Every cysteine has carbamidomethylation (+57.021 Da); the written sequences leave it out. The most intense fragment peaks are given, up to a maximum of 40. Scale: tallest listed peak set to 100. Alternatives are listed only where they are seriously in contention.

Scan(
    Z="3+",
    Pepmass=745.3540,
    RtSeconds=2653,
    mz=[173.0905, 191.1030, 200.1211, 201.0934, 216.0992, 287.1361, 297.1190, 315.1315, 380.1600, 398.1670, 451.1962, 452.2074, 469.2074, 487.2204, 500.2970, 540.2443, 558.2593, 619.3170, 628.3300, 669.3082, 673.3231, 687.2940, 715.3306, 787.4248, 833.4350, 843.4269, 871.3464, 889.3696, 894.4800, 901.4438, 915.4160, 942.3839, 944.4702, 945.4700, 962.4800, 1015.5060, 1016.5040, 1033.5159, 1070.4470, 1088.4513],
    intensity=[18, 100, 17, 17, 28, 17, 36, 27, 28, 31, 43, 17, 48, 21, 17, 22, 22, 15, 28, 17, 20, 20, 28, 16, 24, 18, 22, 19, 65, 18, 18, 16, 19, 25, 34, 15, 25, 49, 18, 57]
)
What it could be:
1. EGQTAAEDSAQIAEAKVESQTA (0.90)
Error: +2.5 ppm | Explained intensity: 67% | Cleavages seen: 10 of 21 | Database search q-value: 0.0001 | Protein match: HTH La-type RNA-binding domain-containing protein (TGME49_268950, S8G965) | Protein's organism: Toxoplasma gondii
Annotated peaks: [(173.0905, "y(2)-H2O"), (191.1030, "y(2)"), (216.0992, "internal-SQ"), (287.1361, "a(3)"), (297.1190, "b(3)-H2O"), (315.1315, "b(3)"), (398.1670, "b(4)-H2O"), (469.2074, "b(5)-H2O"), (487.2204, "b(5)"), (540.2443, "b(6)-H2O"), (558.2593, "b(6)"), (687.2940, "b(7)"), (833.4350, "y(8)"), (871.3464, "b(9)-H2O"), (889.3696, "b(9)"), (901.4438, "y(18)-NH3 2+"), (942.3839, "b(10)-H2O"), (944.4702, "y(9)-H2O"), (945.4700, "y(9)-NH3"), (962.4800, "y(9)"), (1015.5060, "y(10)-H2O"), (1016.5040, "y(10)-NH3"), (1033.5159, "y(10)"), (1070.4470, "b(11)-H2O"), (1088.4513, "b(11)")]

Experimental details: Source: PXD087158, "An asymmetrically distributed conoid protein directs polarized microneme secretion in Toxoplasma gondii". Sample: Toxoplasma gondii ME49. The digesting enzyme was trypsin.